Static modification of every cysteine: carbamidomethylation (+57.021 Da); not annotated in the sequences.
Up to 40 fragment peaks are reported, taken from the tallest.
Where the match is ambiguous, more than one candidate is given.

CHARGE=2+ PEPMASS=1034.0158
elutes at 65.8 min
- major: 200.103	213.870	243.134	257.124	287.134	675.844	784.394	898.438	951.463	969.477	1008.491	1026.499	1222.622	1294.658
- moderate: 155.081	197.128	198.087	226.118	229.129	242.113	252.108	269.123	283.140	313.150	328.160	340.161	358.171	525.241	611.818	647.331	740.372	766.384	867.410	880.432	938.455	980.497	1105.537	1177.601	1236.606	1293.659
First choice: EILSGFHNAGPVAGAGAASGAAAA
Confidence: 0.90
Lower-ranked matches: none in contention
PTMs: none; Calculated monoisotopic mass: 2066.0181 Da; Bonds covered: 9 of 23; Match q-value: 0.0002; Species: Saccharomyces cerevisiae; Neutral mass: 2066.017 Da; Termini: one end was not made by the enzyme; Order taken from the database: E1-I2, L3-F6, P11-V12, A15-A24
Labelled peaks: 243.134 b(2) +EI, 647.331 b(6), 784.394 b(7) +H, 898.438 b(8) +N, 969.477 b(9) +A, 1026.499 b(10) +G, 1222.622 b(12) +PV, 611.818 b(12)^2, 1293.659 b(13) +A, 675.844 b(14)^2 +G, 766.384 b(7)-H2O, 880.432 b(8)-H2O, 951.463 b(9)-H2O, 1008.491 b(10)-H2O, 1105.537 b(11)-H2O, 980.497 b(23)-H2O^2, 155.081 int. GP, 197.128 int. PV, 200.103 int. AGA, 226.118 int. AGP, 252.108 int. HN, 257.124 int. AGAG, 287.134 int. GAAS, 340.161 int. NAGP

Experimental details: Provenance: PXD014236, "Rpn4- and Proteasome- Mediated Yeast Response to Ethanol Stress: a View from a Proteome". Organism(s): Saccharomyces cerevisiae. Sample conditions: medium: YPD. Protein digestion was performed with trypsin. MS used: Q Exactive HF.